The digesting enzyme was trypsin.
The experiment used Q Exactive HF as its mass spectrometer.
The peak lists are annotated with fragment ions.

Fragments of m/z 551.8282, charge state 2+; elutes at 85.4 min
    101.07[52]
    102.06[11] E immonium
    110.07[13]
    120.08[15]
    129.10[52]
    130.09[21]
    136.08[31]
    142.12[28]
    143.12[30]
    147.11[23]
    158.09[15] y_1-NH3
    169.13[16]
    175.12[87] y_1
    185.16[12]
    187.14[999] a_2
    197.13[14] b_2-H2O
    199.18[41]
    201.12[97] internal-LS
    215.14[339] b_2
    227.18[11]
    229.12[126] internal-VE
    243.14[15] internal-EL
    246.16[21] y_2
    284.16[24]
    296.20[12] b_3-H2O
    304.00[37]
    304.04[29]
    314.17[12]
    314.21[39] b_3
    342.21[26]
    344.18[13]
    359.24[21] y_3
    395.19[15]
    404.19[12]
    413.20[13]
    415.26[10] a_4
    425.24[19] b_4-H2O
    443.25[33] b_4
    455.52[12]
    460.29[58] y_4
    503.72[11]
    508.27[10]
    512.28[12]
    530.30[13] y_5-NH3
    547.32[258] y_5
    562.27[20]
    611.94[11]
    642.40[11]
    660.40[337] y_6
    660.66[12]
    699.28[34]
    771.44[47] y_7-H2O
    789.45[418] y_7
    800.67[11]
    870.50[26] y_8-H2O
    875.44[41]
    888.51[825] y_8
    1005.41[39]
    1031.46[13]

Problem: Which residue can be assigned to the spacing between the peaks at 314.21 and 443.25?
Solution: The separation is 129.04, consistent with glutamate (E) at residue mass 129.04.

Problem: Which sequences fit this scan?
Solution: TIVELSTLAR
Certainty: secure
Other candidates: none found